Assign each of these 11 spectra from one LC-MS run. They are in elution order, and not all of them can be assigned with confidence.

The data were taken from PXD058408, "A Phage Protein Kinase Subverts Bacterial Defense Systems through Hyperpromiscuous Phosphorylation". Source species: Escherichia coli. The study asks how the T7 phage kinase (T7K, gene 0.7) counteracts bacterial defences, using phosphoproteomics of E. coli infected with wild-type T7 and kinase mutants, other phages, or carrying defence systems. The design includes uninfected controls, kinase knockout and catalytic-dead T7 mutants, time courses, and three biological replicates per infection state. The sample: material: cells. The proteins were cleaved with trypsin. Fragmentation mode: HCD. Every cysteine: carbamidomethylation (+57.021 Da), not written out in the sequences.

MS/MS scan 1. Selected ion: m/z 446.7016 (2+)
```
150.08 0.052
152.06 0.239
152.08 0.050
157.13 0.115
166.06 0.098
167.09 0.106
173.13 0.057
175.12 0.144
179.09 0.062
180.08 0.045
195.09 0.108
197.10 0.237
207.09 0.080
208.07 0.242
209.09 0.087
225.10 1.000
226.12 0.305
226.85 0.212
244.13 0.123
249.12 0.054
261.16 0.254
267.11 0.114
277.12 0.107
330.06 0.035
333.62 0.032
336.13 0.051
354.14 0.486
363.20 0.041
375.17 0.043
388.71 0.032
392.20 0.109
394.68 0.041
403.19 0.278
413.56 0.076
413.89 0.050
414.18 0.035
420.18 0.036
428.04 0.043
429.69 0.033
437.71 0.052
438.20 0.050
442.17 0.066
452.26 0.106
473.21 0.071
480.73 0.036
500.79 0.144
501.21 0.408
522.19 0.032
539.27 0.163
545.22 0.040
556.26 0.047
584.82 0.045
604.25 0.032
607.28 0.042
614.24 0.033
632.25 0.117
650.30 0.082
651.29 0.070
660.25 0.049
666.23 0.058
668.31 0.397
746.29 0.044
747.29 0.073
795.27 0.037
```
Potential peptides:
  SHEFMNK | 99%
Source protein: Sensor histidine kinase DcuS (dcuS, P0AEC9)
Taxon: Escherichia coli
Measured neutral mass: 891.389 Da
Order not fixed by the main ion series: none
Peak labels: 197.10 a2 | 207.09 b2-H2O | 225.10 b2 | 244.13 y2-NH3 | 249.12 EF-CO internal | 261.16 y2 | 267.11 HE internal | 277.12 EF internal | 336.13 b3-H2O | 354.14 b3 | 375.17 y3-NH3 | 392.20 y3 | 394.68 y6-NH3++ | 403.19 y6++ | 414.18 HEF internal | 473.21 a4 | 501.21 b4 | 539.27 y4 | 545.22 HEFM internal | 614.24 b5-H2O | 632.25 b5 | 650.30 y5-H2O | 668.31 y5 | 746.29 b6

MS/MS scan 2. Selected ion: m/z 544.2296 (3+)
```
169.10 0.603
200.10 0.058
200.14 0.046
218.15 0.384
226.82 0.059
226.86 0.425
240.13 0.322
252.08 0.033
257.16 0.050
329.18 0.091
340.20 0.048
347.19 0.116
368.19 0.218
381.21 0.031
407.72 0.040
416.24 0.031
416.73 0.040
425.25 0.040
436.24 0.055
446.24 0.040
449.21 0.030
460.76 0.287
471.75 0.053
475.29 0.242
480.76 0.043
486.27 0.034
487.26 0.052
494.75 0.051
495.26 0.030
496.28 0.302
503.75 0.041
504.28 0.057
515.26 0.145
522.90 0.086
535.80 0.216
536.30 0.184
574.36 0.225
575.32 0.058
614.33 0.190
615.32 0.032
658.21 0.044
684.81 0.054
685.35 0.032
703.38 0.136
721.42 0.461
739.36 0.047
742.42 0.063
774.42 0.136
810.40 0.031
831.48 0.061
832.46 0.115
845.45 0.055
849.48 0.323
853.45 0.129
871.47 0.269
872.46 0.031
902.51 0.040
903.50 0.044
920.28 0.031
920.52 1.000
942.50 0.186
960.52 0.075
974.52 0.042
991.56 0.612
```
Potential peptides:
  DM[+15.9949]HEEYADKDSFK | 90%
Measured neutral mass: 1629.667 Da
Order not fixed by the main ion series: D1-M2, H3-E5, D8-D10, S11-K13
Peak labels: 381.21 y3 | 522.90 precursor-CH4SO+++ | 658.21 b5 | 684.81 y11++ | 739.36 y6 | 810.40 y7

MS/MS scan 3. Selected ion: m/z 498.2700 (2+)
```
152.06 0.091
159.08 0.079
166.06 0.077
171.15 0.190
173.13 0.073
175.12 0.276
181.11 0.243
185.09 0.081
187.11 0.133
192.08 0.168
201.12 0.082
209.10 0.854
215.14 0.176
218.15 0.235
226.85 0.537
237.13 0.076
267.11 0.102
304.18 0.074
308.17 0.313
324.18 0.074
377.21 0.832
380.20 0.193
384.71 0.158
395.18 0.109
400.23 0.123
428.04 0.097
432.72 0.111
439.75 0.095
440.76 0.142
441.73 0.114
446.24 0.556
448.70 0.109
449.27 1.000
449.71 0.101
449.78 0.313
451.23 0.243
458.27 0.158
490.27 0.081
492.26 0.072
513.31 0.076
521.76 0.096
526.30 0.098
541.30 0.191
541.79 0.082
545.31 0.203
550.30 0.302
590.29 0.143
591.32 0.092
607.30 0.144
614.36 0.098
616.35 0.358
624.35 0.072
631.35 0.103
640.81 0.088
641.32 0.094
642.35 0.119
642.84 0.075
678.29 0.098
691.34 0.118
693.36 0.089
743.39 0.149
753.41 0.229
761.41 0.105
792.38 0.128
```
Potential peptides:
  LEHAVPMAK | 99%
Source protein: KHG/KDPG aldolase (eda, P0A957)
Taxon: Escherichia coli
Measured neutral mass: 994.525 Da
Order not fixed by the main ion series: A8-K9
Peak labels: 201.12 y2-NH3 | 215.14 a2 | 218.15 y2 | 308.17 HAV internal | 324.18 b6++ | 377.21 y7++ | 380.20 b3 | 432.72 y8-H2O++ | 441.73 y8++ | 446.24 y4 | 451.23 b4 | 545.31 y5 | 550.30 b5 | 616.35 y6 | 753.41 y7

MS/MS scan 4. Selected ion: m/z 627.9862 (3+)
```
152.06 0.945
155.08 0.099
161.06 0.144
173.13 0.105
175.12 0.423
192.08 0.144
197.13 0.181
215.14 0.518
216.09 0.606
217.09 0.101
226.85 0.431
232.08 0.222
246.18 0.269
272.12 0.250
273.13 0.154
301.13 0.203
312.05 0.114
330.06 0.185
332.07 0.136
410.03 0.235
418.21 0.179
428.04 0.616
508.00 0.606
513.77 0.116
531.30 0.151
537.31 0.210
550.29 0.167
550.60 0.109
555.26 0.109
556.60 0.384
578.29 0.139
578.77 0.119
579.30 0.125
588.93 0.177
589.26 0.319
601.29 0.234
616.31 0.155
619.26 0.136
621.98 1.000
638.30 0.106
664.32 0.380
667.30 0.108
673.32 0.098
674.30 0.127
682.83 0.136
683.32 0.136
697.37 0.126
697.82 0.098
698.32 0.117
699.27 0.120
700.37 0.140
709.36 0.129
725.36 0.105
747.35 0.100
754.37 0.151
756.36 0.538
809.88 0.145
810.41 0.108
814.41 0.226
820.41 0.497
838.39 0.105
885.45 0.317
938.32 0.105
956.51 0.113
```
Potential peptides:
  EIKFRPGTDEGDYQVK | 90%
Source protein: Translation initiation factor IF-3 (infC, P0A709)
Taxon: Escherichia coli
Measured neutral mass: 1880.937 Da
Order not fixed by the main ion series: E1-I2, R5-D9, G11-D12, Y13-Q14, V15-K16
Peak labels: 215.14 a2 | 246.18 y2 | 513.77 b9-H2O++ | 537.31 y4 | 578.29 b10-H2O++ | 621.98 precursor-H2O+++ | 664.32 b12-H2O++ | 673.32 b12++ | 682.83 y12++ | 709.36 y6 | 747.35 y13-H2O++ | 756.36 y13++ | 809.88 b14-H2O++ | 820.41 y14++ | 838.39 y7

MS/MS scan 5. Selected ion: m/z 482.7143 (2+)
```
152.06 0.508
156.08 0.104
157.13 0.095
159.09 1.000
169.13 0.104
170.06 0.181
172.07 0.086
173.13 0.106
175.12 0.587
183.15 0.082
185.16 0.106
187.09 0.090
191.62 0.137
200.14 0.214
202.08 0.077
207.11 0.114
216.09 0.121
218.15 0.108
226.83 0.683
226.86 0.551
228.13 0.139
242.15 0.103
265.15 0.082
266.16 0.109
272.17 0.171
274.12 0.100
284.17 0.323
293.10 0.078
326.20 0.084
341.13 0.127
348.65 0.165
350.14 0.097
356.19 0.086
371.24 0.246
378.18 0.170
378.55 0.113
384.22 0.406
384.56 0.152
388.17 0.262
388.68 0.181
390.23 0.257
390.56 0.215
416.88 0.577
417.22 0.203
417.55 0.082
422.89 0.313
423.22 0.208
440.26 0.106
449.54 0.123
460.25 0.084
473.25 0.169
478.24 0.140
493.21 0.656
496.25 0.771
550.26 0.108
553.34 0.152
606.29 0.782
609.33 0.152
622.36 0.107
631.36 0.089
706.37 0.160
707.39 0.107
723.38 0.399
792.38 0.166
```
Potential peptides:
  GDWLDCAK | 99%
Source protein: ATP-dependent 6-phosphofructokinase isozyme 1 (pfkA, P0A797)
Taxon: Escherichia coli
Measured neutral mass: 963.414 Da
Order not fixed by the main ion series: G1-D2, A7-K8
Peak labels: 159.09 immonium W | 200.14 y2-H2O | 218.15 y2 | 341.13 b3-H2O | 378.18 y3 | 388.17 y6-NH3++ | 493.21 y4 | 606.29 y5 | 792.38 y6

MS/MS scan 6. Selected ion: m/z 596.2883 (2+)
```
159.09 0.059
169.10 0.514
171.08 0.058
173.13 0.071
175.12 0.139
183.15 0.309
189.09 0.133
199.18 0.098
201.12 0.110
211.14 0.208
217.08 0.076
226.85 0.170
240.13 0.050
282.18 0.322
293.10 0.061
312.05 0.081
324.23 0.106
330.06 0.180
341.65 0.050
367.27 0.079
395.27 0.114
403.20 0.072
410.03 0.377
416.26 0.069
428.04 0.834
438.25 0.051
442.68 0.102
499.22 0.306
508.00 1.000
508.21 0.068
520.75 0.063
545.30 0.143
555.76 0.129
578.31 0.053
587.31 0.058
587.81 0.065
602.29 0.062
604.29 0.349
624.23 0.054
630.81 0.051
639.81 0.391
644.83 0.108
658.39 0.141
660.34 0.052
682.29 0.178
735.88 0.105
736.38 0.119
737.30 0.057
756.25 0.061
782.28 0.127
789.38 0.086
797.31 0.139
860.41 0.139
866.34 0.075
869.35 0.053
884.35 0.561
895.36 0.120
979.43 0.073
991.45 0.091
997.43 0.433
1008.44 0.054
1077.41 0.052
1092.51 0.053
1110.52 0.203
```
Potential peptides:
  VTMAELDDAAR | 90%
Source protein: Periplasmic beta-glucosidase (bglX, P33363)
Taxon: Escherichia coli
Measured neutral mass: 1190.562 Da
Order not fixed by the main ion series: L6-A10
Peak labels: 173.13 a2 | 175.12 y1 | 201.12 b2 | 403.20 b4 | 660.34 y6 | 789.38 y7 | 860.41 y8 | 991.45 y9 | 1092.51 y10

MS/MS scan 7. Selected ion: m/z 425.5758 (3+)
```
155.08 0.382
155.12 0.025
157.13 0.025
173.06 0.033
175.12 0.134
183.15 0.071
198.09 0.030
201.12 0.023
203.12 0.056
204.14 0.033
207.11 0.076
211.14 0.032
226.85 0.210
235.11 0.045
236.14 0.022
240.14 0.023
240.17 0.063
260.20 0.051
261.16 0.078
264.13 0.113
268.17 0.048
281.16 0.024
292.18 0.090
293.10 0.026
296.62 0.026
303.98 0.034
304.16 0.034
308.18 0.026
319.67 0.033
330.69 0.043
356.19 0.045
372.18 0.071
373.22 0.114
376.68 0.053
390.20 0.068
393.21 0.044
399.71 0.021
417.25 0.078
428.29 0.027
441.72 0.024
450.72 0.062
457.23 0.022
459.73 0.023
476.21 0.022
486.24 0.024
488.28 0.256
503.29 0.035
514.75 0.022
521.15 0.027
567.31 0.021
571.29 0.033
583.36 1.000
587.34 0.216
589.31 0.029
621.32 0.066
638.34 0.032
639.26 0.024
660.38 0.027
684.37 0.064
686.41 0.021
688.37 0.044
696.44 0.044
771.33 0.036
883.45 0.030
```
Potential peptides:
  MEKSIVVAIER | 90%
Source protein: Small ribosomal subunit protein uS17 (rpsQ, P0AG65)
Taxon: Escherichia coli
Measured neutral mass: 1273.706 Da
Order not fixed by the main ion series: M1-S4
Peak labels: 175.12 y1 | 304.16 y2 | 417.25 y3 | 476.21 b4 | 488.28 y4 | 571.29 b5-H2O | 589.31 b5 | 660.38 a6 | 686.41 y6 | 688.37 b6
Another precursor seems to contribute: GPIPLPTR, 2+, precursor 425.76. Ions: 155.08 b2 | 268.17 b3 | 373.22 y3 | 583.36 y5 | 696.44 y6

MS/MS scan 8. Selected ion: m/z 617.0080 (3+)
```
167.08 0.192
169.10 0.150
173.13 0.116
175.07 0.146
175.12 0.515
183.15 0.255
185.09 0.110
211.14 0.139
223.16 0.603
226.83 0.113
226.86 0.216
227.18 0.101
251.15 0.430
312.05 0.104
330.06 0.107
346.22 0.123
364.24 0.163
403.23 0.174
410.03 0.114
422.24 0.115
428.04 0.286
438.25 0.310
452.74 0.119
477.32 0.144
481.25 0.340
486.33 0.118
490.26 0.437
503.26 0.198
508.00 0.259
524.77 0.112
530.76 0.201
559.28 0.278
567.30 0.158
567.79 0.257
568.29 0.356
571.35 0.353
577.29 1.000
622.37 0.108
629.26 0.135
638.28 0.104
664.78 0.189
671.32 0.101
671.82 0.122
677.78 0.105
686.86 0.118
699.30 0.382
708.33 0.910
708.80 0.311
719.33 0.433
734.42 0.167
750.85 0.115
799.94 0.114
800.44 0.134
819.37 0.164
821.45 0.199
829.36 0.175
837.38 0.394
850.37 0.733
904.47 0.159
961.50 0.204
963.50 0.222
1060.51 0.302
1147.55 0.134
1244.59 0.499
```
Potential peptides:
  HILLKPSPIMTDEQAR | 99%
Source protein: Chaperone SurA (surA, P0ABZ8)
Taxon: Escherichia coli
Measured neutral mass: 1848.002 Da
Order not fixed by the main ion series: H1-I2, P8-I9, T11-D12, E13-A15
Peak labels: 175.12 y1 | 223.16 a2 | 251.15 b2 | 346.22 b3-H2O | 364.24 b3 | 477.32 b4 | 503.26 y4 | 530.76 y9++ | 719.33 y6 | 799.94 y14++ | 800.44 y14++ 13C | 850.37 y7 | 1060.51 y9 | 1147.55 y10 | 1244.59 y11

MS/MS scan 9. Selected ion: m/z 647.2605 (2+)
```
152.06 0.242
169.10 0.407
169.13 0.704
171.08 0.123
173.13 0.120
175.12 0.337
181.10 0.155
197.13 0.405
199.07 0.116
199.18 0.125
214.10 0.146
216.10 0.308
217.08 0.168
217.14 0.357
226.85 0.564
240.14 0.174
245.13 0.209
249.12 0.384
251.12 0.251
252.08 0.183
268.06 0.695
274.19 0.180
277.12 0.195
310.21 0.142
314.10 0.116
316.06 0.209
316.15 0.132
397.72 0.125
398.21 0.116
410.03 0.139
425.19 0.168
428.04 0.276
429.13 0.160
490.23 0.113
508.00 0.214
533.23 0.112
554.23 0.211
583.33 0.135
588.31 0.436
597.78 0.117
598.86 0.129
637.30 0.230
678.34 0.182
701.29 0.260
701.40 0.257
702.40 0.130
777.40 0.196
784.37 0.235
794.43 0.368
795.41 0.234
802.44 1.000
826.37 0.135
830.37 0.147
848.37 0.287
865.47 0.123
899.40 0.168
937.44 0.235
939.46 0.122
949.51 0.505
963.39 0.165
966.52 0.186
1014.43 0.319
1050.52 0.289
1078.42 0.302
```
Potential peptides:
  TNDDFFEMM[+15.9949]K | 50%
  TNDDFFEM[+15.9949]MK | 40%
Same sequence; the site is what is uncertain.
Source protein: Transcription termination factor Rho (rho, P0AG32)
Taxon: Escherichia coli
Measured neutral mass: 1292.506 Da
Peak labels for the leading candidate: 199.07 b2-NH3 | 216.10 b2 | 277.12 y2-NH3 | 314.10 b3-NH3 | 425.19 y3 | 429.13 b4-NH3 | 490.23 y4-CH4SO | 554.23 y4 | 637.30 y5-CH4SO | 701.29 y5 | 784.37 y6-CH4SO | 848.37 y6 | 963.39 y7 | 1014.43 y8-CH4SO | 1078.42 y8

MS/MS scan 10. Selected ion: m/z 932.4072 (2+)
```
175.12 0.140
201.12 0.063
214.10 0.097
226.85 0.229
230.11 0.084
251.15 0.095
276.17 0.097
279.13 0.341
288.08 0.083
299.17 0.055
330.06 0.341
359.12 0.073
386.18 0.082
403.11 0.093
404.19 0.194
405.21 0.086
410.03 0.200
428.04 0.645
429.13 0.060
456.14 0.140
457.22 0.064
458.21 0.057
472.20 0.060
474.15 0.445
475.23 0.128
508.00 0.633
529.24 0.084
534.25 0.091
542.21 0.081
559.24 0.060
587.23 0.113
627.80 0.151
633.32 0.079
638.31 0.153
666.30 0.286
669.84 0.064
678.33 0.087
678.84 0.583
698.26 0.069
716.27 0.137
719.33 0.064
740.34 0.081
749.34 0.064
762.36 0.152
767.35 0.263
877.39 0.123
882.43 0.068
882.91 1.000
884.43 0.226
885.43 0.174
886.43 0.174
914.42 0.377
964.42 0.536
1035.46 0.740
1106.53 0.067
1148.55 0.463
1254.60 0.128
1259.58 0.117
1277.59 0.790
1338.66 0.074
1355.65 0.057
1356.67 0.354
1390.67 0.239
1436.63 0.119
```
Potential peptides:
  DGDDAIELASDEVETER | 99%
Measured neutral mass: 1862.800 Da
Order not fixed by the main ion series: D1-D3, T15-E16
Peak labels: 175.12 y1 | 288.08 b3 | 359.12 GDDA internal | 403.11 b4 | 405.21 y3 | 456.14 b5-H2O | 474.15 b5 | 534.25 y4 | 559.24 a6 | 587.23 b6 | 633.32 y5 | 698.26 b7-H2O | 716.27 b7 | 762.36 y6 | 877.39 y7 | 964.42 y8 | 1035.46 y9 | 1148.55 y10 | 1259.58 y11-H2O | 1277.59 y11 | 1390.67 y12

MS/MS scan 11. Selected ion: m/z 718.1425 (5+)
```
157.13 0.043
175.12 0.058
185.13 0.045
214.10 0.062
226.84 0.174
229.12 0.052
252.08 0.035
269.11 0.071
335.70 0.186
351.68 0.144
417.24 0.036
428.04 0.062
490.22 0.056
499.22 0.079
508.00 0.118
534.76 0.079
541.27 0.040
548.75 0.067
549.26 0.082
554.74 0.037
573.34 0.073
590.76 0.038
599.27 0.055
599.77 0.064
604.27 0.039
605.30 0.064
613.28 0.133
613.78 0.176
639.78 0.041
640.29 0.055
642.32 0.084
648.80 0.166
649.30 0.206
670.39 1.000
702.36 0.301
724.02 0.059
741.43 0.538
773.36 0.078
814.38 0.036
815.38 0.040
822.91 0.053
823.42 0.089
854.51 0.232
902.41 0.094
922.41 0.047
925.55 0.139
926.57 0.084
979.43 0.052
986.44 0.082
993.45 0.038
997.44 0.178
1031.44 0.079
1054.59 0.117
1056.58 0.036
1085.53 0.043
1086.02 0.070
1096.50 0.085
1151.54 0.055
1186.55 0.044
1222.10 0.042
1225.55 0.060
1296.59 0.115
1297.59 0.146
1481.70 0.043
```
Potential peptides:
  MHQFDKVEMVQIVRPEDSMAALEEMTGHAEK | 90%
Source protein: Serine--tRNA ligase (serS, P0A8L3)
Taxon: Escherichia coli
Measured neutral mass: 3585.676 Da
Order not fixed by the main ion series: M1-H2, Q3-S18, M19-A20, G27-K31
Peak labels: 269.11 b2 | 541.27 y5 | 599.77 y11-NH3++ | 642.32 y6 | 724.02 b18+++ | 773.36 y7 | 902.41 y8 | 997.44 b8-H2O | 1031.44 y9 | 1085.53 b18++ | 1086.02 b18++ 13C | 1186.55 b20++ | 1222.10 b21++
Another precursor seems to contribute: GPLDHDGFSAVEAIAPGVIER, 3+, precursor 717.37. Ions: 175.12 y1 | 417.24 y3 | 573.34 y5 | 670.39 y6 | 741.43 y7 | 854.51 y8 | 925.55 y9 | 1054.59 y10 | 1096.50 b11 | 1225.55 b12 | 1296.59 b13